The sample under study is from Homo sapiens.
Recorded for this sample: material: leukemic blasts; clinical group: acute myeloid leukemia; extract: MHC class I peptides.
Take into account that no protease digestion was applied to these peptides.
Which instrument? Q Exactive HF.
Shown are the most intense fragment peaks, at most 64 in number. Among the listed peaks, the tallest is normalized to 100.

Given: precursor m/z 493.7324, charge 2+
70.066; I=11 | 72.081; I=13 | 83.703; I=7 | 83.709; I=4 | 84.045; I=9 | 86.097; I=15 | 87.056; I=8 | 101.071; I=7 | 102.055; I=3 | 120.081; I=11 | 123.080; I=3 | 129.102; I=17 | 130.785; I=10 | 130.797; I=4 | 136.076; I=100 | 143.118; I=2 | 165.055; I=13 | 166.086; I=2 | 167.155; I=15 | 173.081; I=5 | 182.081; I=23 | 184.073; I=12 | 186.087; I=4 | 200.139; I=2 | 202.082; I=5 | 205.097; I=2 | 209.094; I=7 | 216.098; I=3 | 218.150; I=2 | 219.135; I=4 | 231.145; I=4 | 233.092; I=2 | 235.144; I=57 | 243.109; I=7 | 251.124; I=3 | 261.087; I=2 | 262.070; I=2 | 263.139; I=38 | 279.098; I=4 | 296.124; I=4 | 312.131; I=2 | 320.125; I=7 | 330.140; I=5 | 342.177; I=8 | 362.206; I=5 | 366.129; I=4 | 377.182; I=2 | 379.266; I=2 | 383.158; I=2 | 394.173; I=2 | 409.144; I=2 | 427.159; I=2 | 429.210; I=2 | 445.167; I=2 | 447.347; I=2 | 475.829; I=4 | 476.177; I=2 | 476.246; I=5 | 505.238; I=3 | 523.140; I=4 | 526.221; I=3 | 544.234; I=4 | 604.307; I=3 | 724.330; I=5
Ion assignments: 182.081 y(1) +Y, 296.124 y(2) +N, 383.158 y(3) +S, 724.330 y(7), 263.139 b(2) +YV, 362.206 b(3) +V, 476.246 b(5) +GG, 604.307 b(6) +Q, 279.098 y(2)-17, 366.129 y(3)-17, 235.144 a(2), 184.073 internal-SN-18, 186.087 internal-GQ, 202.082 internal-SN, 216.098 internal-QS, 243.109 internal-GGQ, 312.131 internal-QSN-18, 330.140 internal-QSN, 342.177 internal-VGGQ, 72.081 imm V, 84.045 imm Q-17, 87.056 imm N, 101.071 imm Q, 136.076 imm Y
Plausible peptides:
* YVVGGQSNY	99%
Chemical formula: C44H63N11O15 | Precursor error: -0.3 ppm | Explained intensity: 63% | Bonds covered: 6 of 8 | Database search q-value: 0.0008